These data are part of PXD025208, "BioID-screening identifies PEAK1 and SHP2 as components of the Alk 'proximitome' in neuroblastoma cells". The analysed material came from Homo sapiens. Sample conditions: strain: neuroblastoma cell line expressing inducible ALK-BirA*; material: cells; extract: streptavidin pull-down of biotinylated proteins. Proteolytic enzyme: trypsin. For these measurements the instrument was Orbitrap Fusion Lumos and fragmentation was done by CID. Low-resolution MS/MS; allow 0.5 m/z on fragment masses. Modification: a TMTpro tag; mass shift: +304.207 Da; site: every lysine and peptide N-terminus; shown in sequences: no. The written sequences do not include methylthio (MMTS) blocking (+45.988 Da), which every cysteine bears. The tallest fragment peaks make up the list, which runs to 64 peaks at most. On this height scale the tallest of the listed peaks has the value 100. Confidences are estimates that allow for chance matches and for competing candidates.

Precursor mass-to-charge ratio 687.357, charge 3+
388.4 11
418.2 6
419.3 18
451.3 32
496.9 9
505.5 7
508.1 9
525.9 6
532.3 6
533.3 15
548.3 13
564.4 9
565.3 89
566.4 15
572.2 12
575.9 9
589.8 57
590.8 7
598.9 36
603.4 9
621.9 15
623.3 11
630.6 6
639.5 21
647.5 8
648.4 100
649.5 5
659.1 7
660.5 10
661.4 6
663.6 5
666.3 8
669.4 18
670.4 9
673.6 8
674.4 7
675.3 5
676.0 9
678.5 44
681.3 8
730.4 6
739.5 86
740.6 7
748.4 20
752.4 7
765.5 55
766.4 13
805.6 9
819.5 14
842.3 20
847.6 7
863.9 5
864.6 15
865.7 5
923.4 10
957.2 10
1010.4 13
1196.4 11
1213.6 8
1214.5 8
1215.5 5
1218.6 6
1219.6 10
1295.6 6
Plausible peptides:
1. NPSCGNSWVSLNK - near certain
Modifications: only the fixed ones; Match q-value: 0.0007
Peak annotations:
b1+	419.3
y1+	451.3
b7-H2O++	496.9
y6++	525.9
y2-NH3+	548.3
y2+	565.3
y2+ isotope	566.4
b8-H2O++	589.8
b8++	598.9
b3+	603.4
b9-H2O++	639.5
b9++	648.4
y3-H2O+	660.5
y3+	678.5
b11-H2O++	739.5
b11++ or y4-NH3+	748.4
b4+	752.4
y4+	765.5
y4+ isotope	766.4
b12++	805.6
y5-NH3+	847.6
y5+	864.6
y5+ isotope	865.7
b6+	923.4
b7+	1010.4
b8+	1196.4
b9+	1295.6